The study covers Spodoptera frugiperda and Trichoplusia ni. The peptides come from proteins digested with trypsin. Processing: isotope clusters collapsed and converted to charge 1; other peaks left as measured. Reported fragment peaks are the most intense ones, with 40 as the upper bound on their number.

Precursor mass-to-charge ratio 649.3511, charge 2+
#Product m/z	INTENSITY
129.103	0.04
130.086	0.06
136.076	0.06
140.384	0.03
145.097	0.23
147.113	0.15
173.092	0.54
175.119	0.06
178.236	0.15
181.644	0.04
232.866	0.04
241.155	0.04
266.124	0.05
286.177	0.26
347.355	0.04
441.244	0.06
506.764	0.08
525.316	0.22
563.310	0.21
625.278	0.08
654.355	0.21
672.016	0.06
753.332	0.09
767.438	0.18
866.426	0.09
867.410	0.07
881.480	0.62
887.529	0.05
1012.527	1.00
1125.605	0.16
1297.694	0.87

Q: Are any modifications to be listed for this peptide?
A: No, there is none to report.

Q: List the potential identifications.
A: TAIMNLEHQLK, probability 0.99

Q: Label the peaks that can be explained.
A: {"129.103": "y(1)-H2O", "130.086": "y(1)-NH3", "145.097": "a(2)", "147.113": "y(1)", "173.092": "b(2)", "266.124": "int HQ", "286.177": "b(3)", "441.244": "y(7)(2+)", "506.764": "y(8)(2+)", "525.316": "y(4)", "563.310": "y(9)(2+)", "654.355": "y(5)", "767.438": "y(6)", "881.480": "y(7)", "1012.527": "y(8)", "1125.605": "y(9)", "1297.694": "precursor"}